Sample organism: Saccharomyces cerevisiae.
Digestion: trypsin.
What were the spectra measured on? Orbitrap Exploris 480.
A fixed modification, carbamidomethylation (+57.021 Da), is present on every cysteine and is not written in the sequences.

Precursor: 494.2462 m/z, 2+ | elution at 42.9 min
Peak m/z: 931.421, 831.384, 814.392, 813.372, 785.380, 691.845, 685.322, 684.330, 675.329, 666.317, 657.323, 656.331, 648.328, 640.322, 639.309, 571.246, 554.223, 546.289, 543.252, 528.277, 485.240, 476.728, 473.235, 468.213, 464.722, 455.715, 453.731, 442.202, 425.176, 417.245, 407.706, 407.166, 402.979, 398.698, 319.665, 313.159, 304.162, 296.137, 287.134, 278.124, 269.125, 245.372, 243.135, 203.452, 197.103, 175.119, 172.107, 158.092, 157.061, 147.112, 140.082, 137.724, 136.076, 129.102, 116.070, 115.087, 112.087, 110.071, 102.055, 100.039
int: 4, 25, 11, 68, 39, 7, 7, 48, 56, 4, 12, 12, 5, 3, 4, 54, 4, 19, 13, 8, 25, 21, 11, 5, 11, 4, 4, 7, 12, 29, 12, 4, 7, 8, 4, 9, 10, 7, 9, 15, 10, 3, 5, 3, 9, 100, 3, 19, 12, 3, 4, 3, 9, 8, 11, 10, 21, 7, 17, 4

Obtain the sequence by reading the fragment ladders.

The precursor m/z of 494.2462 at charge 2+ translates to a neutral mass of 986.478 Da.

For the y series, read from the C-terminus and start from water plus a proton (19.018):
y1 175.119: +156.101 = R
y2 304.162: +129.043 = E
y3 417.245: +113.083 = L/I
y4 546.289: +129.044 = E
y5 675.329: +129.040 = E
From the last y ion up to MH+: 312.16 = residues left unassigned

The b ladder begins at 1.007 (a proton) and is read from the N-terminus:
b1 100.039: +99.032 = A with the terminal +27.99
b2 157.061: +57.022 = G
b3 313.159: +156.098 = R
b4 442.202: +129.043 = E
b5 571.246: +129.044 = E
b6 684.330: +113.084 = L/I
b7 813.372: +129.042 = E
Last b ion to MH+ minus water: 156.10 = R

Sequence matched: [+27.9949]-AGREELER (theoretical mass 986.478 Da). These steps cannot tell L from I.

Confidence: 90%
Fragment matches: 175.119 -> y1 +R, 304.162 -> y2 +E, 417.245 -> y3 +L, 546.289 -> y4 +E, 675.329 -> y5 +E, 100.039 -> b1 +[+27.9949]-A, 157.061 -> b2 +G, 313.159 -> b3 +R, 442.202 -> b4 +E, 571.246 -> b5 +E, 684.330 -> b6 +L, 813.372 -> b7 +E, 158.092 -> y1-NH3, 287.134 -> y2-NH3, 528.277 -> y4-H2O, 657.323 -> y5-H2O, 407.706 -> y6-NH3++, 296.137 -> b3-NH3, 425.176 -> b4-NH3, 554.223 -> b5-NH3, 666.317 -> b6-H2O, 543.252 -> a5, 656.331 -> a6, 785.380 -> a7, 485.240 -> parent-H2O++, 243.135 -> int. EL, 102.055 -> imm(E), 112.087 -> imm(R-NH3)